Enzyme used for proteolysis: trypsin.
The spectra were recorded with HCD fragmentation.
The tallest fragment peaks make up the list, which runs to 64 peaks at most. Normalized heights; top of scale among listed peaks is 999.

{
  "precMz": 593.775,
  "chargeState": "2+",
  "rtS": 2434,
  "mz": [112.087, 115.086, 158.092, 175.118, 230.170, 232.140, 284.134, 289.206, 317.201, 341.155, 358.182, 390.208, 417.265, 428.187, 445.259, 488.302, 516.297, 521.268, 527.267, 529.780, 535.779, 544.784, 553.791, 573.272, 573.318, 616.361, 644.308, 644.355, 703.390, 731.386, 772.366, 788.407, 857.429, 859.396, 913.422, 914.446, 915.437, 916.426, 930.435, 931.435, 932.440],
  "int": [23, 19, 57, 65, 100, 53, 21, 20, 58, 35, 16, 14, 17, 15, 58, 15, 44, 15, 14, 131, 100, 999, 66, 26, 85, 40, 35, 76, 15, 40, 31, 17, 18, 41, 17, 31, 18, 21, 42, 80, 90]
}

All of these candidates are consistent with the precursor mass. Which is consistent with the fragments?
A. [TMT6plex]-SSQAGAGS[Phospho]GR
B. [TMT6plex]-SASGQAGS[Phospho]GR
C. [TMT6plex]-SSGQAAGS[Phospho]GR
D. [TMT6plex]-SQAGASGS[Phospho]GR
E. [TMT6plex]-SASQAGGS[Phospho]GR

Option D. The counts of b and y ions that match are 5 for A, 5 for B, 5 for C, 9 for D and 5 for E.

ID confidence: 0.99
Assigned peaks:
- R-NH3 immonium, 112.087
- y1-NH3, 158.092
- y1, 175.118
- tag ion, 230.170
- y2, 232.140
- a1, 289.206
- b1, 317.201
- y4-H3PO4, 358.182
- a2, 417.265
- b2, 445.259
- a3, 488.302
- b3, 516.297
- parent-H3PO4^2, 544.784
- y7-H3PO4, 573.272
- b4, 573.318
- a5, 616.361
- y8-H3PO4, 644.308
- b5, 644.355
- a6, 703.390
- b6, 731.386
- y9-H3PO4, 772.366
- b7, 788.407
- b8-H3PO4, 857.429
- b9-H3PO4, 914.446